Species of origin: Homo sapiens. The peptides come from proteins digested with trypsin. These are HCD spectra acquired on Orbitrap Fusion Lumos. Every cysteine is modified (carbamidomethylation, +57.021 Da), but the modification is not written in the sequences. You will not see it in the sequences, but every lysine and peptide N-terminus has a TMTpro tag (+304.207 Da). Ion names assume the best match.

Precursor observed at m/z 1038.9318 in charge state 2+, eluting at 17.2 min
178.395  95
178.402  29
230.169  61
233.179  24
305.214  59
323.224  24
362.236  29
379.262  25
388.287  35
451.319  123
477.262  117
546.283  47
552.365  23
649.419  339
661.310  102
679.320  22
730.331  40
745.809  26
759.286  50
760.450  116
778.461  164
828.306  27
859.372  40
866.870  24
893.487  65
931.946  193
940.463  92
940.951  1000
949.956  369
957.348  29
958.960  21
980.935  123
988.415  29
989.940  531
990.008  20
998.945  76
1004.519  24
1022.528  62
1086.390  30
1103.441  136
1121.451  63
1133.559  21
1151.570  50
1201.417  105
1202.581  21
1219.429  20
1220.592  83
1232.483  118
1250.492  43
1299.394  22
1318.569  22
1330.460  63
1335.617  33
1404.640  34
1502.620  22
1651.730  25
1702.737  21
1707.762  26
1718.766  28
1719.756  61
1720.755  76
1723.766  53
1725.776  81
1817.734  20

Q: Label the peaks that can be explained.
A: 451.319 y1 +K, 552.365 y2 +T, 649.419 y3 +P, 778.461 y4 +E, 893.487 y5 +D, 1022.528 y6 +E, 1151.570 y7 +E, 1318.569 y8 +S[Phospho], 362.236 b1 +G, 477.262 b2 +D, 759.286 b4 +S[Phospho]D, 1299.394 b8, 760.450 y4-H2O, 1004.519 y6-H2O, 1133.559 y7-H2O, 1220.592 y8-H3PO4, 1335.617 y9-H3PO4, 1502.620 y10-H3PO4, 546.283 b3-H3PO4, 661.310 b4-H3PO4, 828.306 b5-H3PO4, 957.348 b6-H3PO4, 1086.390 b7-H3PO4, 1201.417 b8-H3PO4, 1330.460 b9-H3PO4, 989.940 precursor-H3PO4²⁺, 305.214 intact tag

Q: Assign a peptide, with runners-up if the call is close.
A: GDS[Phospho]DS[Phospho]EEDEPTK - confident

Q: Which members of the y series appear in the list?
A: y1, y2, y3, y4, y5, y6, y7 and y8.

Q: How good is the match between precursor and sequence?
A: The theoretical value, m/z 1038.9308, yields a relative error of +1.0 ppm.

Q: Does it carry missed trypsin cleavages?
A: No missed sites.

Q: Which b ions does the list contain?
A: b1, b2, b4 and b8.